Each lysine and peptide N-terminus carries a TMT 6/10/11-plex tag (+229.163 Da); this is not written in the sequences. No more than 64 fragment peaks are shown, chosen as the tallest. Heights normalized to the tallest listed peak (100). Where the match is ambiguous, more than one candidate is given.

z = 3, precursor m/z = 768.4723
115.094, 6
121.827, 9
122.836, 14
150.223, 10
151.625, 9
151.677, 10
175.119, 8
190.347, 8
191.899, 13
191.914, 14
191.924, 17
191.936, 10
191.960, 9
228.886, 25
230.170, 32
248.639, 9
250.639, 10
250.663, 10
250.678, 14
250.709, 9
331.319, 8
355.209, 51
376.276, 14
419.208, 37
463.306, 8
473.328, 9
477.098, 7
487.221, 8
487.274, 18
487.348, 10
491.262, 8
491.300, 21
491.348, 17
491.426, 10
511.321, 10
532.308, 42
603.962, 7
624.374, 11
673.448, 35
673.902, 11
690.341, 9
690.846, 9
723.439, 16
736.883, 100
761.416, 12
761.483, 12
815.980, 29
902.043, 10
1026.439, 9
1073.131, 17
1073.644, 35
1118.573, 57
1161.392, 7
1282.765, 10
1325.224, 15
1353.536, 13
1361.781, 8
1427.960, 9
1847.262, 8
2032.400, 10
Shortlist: {"ATVYKPEVVGQPISK": "secure"}
Chemical formula: C98[13C]12H182N21[15N]3O28; Precursor error: +3.5 ppm; Explained intensity: 20%; Backbone bonds with an ion: 8 of 14; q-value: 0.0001; Measured neutral mass: 2302.395 Da
Interpreted peaks:
115.094, 6 unassigned
121.827, 9 unassigned
122.836, 14 unassigned
150.223, 10 unassigned
151.625, 9 unassigned
151.677, 10 unassigned
175.119, 8 unassigned
190.347, 8 unassigned
191.899, 13 unassigned
191.914, 14 unassigned
191.924, 17 unassigned
191.936, 10 unassigned
191.960, 9 unassigned
228.886, 25 unassigned
230.170, 32 intact tag
248.639, 9 unassigned
250.639, 10 unassigned
250.663, 10 unassigned
250.678, 14 unassigned
250.709, 9 unassigned
331.319, 8 unassigned
355.209, 51 unassigned
376.276, 14 y1
419.208, 37 unassigned
463.306, 8 y2
473.328, 9 a3
477.098, 7 unassigned
487.221, 8 unassigned
487.274, 18 unassigned
487.348, 10 unassigned
491.262, 8 unassigned
491.300, 21 unassigned
491.348, 17 unassigned
491.426, 10 unassigned
511.321, 10 b5++
532.308, 42 unassigned
603.962, 7 unassigned
624.374, 11 b7++
673.448, 35 y4
673.902, 11 b8++
690.341, 9 unassigned
690.846, 9 unassigned
723.439, 16 b9++
736.883, 100 unassigned
761.416, 12 unassigned
761.483, 12 unassigned
815.980, 29 b11++
902.043, 10 y12++
1026.439, 9 unassigned
1073.131, 17 unassigned
1073.644, 35 unassigned
1118.573, 57 unassigned
1161.392, 7 unassigned
1282.765, 10 y10
1325.224, 15 unassigned
1353.536, 13 unassigned
1361.781, 8 unassigned
1427.960, 9 unassigned
1847.262, 8 unassigned
2032.400, 10 unassigned

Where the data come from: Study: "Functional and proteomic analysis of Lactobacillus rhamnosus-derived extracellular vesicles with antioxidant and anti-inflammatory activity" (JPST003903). Derived from Lacticaseibacillus rhamnosus. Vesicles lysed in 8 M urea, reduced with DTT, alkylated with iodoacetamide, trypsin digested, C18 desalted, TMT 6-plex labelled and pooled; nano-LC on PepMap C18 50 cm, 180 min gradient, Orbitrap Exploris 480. Peptides were produced with trypsin as the protease. Fragmentation used: HCD.